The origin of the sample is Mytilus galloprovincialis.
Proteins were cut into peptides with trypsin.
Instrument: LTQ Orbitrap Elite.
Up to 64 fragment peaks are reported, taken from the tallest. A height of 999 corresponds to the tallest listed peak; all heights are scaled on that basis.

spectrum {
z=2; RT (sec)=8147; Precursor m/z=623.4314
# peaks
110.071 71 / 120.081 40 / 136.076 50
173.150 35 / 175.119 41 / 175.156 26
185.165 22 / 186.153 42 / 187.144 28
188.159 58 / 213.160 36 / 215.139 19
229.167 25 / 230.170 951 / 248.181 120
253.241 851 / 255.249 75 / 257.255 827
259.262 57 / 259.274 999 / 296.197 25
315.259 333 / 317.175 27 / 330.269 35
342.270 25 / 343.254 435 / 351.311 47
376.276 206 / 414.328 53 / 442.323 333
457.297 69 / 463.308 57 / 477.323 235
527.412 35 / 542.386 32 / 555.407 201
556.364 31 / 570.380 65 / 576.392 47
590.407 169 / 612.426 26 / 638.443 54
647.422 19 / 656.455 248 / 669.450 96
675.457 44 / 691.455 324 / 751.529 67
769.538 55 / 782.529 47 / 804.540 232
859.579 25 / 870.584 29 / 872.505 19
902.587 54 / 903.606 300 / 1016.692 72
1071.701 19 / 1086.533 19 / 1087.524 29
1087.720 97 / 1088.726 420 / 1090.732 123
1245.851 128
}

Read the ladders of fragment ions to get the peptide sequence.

The precursor has m/z 623.4314 and charge 2+, which gives a neutral mass of 1244.848 Da.

y ions in order from the C-terminus, measured from water plus a proton (19.018):
y1 376.276: +357.258 = K(+229.16)
y2 477.323: +101.047 = T
y3 590.407: +113.084 = L/I
y4 691.455: +101.048 = T
y5 804.540: +113.085 = L/I
y6 903.606: +99.066 = V
What is left from the last y ion to MH+: 342.25 = L/I with the terminal +229.16

Starting from a proton (1.007), the b series reads from the N-terminus:
b1 343.254: +342.247 = L/I with the terminal +229.16
b2 442.323: +99.069 = V
b3 555.407: +113.084 = L/I
b4 656.455: +101.048 = T
b5 769.538: +113.083 = L/I
b6 870.584: +101.046 = T
Mass difference, last b ion to MH+ minus H2O: 357.26 = K(+229.16)

matched_peptide = [+229.1629]-IVITITK[+229.1629]; calculated_mass = 1244.847 Da. The masses do not tell L from I, so that choice is not read from the ladders.

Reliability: firm, 99%
Ions assigned:
230.17	intact tag
315.26	a1
343.25	b1
376.28	y1
414.33	a2
442.32	b2
477.32	y2
527.41	a3
555.41	b3
590.41	y3
638.44	b4-18
656.46	b4
691.46	y4
751.53	b5-18
769.54	b5
804.54	y5
870.58	b6
903.61	y6
1245.85	precursor